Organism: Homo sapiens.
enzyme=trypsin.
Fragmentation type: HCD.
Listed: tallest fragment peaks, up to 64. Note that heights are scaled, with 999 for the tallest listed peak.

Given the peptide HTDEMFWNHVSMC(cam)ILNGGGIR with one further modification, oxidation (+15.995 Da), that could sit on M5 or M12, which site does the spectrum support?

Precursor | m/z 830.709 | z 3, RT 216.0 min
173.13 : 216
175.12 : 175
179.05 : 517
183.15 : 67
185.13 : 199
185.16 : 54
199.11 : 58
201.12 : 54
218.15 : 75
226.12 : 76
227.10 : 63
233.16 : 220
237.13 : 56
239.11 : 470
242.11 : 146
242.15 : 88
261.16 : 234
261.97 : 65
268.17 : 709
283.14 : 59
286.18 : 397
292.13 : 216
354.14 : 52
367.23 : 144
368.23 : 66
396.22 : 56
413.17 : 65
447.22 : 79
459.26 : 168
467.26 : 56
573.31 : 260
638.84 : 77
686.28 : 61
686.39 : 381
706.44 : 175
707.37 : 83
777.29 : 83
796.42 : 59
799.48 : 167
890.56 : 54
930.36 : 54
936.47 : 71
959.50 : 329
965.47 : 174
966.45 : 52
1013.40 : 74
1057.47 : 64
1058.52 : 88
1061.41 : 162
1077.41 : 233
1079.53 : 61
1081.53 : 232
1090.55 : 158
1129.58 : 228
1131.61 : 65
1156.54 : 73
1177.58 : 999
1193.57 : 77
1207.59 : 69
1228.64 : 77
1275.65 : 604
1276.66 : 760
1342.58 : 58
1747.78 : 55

The modification is located at M5, i.e. HTDEM(ox)FWNHVSMC(cam)ILNGGGIR. b(8) at 1077.41, y(11) at 1177.58 and y(12) at 1276.66 can be explained by M5 but not by M12.

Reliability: 0.99
Fragment annotation: y(1) 175.12 | b(2) 239.11 | b(3) 354.14 | y(5) 459.26 | y(6) 573.31 | y(12)++ 638.84 | y(7) 686.39 | y(13)++ 707.37 | b(6) 777.29 | y(8) 799.48 | y(9) 959.50 | b(8) 1077.41 | y(10) 1090.55 | y(11) 1177.58 | y(12) 1276.66